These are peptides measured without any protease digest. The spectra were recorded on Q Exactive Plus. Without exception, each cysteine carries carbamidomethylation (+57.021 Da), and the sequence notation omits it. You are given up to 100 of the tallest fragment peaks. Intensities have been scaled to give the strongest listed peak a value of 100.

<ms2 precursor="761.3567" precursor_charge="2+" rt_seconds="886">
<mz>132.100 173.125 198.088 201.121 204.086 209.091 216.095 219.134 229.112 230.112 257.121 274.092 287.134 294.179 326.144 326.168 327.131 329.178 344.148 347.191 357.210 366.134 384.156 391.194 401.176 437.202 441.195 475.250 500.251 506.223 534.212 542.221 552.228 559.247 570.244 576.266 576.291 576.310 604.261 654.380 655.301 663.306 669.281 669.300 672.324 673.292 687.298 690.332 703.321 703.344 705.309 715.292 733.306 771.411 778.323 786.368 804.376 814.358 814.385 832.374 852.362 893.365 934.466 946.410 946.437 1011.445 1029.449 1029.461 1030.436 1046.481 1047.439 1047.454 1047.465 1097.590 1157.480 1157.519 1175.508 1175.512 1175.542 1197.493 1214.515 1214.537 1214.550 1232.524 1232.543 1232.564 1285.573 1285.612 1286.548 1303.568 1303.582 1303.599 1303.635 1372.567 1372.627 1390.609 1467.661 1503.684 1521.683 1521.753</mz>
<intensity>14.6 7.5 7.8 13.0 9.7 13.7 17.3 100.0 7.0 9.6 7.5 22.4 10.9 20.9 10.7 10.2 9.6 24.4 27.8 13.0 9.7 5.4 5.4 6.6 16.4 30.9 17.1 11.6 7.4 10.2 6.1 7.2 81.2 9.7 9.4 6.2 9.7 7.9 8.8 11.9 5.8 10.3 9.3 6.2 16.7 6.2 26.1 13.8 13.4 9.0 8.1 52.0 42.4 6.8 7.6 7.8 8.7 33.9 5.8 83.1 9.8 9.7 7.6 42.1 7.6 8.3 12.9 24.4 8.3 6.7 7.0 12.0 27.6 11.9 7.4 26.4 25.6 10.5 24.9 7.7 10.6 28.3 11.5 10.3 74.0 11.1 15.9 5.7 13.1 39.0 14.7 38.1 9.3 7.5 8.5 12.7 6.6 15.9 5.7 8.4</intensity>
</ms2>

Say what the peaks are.
y1 = 132.10, y2 = 219.13, y4 = 347.19, y5 = 475.25, y6 = 576.29, y7 = 690.33, b5 = 570.24, b6 = 733.31, b7 = 832.37, b8 = 946.41, b9 = 1047.47, b10 = 1175.51, b11 = 1232.54, b12 = 1303.58, b13 = 1390.61, y2-H2O = 201.12, y4-H2O = 329.18, y7-H2O = 672.32, y8-H2O = 771.41, y9-H2O = 934.47, b2-H2O = 209.09, b4-H2O = 437.20, b5-H2O = 552.23, b6-H2O = 715.29, b7-H2O = 814.36, b9-H2O = 1029.45, b9-NH3 = 1030.44, b10-H2O = 1157.52, b11-H2O = 1214.54, b12-H2O = 1285.57, b12-NH3 = 1286.55, b13-H2O = 1372.63, a6 = 705.31, a7 = 804.38, internal TQ = 230.11, internal TQG = 287.13, internal PLD = 326.17, internal NTQG = 401.18, internal PLDD = 441.20, internal PLDDY = 604.26

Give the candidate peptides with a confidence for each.
EPLDDYVNTQGASL
Assignment confidence: 0.99

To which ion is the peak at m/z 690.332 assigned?
m/z 690.332 represents y7, namely the last 7 residues (NTQGASL), charge 1+.